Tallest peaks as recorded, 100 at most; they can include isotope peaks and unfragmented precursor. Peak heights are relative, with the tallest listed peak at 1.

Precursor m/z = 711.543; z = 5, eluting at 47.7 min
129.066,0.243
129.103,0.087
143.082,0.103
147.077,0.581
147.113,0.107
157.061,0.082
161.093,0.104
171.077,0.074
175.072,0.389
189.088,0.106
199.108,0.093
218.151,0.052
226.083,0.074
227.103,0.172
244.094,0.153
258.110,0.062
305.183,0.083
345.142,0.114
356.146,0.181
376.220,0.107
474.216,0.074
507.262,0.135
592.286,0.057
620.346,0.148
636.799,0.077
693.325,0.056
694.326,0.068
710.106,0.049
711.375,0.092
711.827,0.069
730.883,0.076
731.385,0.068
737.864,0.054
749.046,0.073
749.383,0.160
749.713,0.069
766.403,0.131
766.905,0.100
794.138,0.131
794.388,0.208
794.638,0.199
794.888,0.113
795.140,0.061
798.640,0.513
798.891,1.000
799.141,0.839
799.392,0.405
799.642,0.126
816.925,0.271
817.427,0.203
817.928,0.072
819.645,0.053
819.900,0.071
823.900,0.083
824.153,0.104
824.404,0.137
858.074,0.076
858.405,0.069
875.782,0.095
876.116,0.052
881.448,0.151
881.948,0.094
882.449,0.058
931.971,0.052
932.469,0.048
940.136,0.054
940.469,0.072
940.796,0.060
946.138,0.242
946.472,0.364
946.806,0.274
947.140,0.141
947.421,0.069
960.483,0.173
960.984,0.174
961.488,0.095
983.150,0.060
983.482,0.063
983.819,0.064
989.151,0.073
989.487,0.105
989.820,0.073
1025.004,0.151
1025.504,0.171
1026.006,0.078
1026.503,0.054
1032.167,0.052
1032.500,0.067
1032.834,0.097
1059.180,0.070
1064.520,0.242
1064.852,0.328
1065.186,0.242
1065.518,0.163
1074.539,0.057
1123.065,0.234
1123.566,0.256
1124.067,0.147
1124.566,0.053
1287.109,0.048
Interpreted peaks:
- 147.11: y1
- 218.15: y2
- 305.18: y3
- 376.22: y4
- 507.26: y5
- 620.35: y6
- 749.38: y7
- 730.88: y14++
- 766.40: y15++
- 816.93: y16++
- 881.45: y17++
- 931.97: y18++
- 960.48: y19++
- 1025.00: y20++
- 1074.54: y21++
- 1123.07: y22++
- 749.05: y22+++
- 946.14: y27+++
- 989.15: y28+++
- 1032.17: y29+++
- 1064.52: y30+++
- 175.07: b2
- 129.10: y1-H2O
- 157.06: b2-H2O
- 244.09: b3-H2O
- 345.14: b4-H2O
- 147.08: a2
- 161.09: ST-CO internal
- 171.08: ST-H2O internal
- 189.09: ST internal
- 199.11: TP internal
- 227.10: PE internal
- 356.15: PEE internal
- 592.29: PDHNK internal
- 731.39: y14++ iso1
- 766.91: y15++ iso1
- 817.43: y16++ iso1
- 817.93: y16++ iso2
- 881.95: y17++ iso1
- 882.45: y17++ iso2
- 932.47: y18++ iso1
- 946.47: y27+++ iso1
- 946.81: y27+++ iso2
- 947.14: y27+++ iso3
- 960.98: y19++ iso1
- 961.49: y19++ iso2
- 989.49: y28+++ iso1
- 989.82: y28+++ iso2
- 1025.50: y20++ iso1
- 1026.01: y20++ iso2
- 1026.50: y20++ iso3
- 1032.50: y29+++ iso1
- 1032.83: y29+++ iso2
- 1064.85: y30+++ iso1
- 1065.19: y30+++ iso2
- 1065.52: y30+++ iso3
- 1123.57: y22++ iso1
- 1124.07: y22++ iso2
- 1124.57: y22++ iso3
Leading candidate: SSSTPEEPDHNKPVEGTETATRPATNAELMASAK, very high, 99%
Modifications: none | Chemical formula: C146H237N43O58S | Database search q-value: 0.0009 | Measured neutral mass: 3552.679 Da | Stretches of unproven order: S3-T4, P8-K12, T21-A27

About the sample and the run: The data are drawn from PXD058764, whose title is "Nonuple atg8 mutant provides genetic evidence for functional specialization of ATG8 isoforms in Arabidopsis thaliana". Source species: Arabidopsis thaliana. Sample conditions: strain: Col-0; material: seedlings, 7-day-old; extract: streptavidin pull-down of biotinylated proteins, on-bead trypsin digest. Cleavage enzyme: trypsin. Mass spectrometer Orbitrap Exploris 480, fragmentation HCD.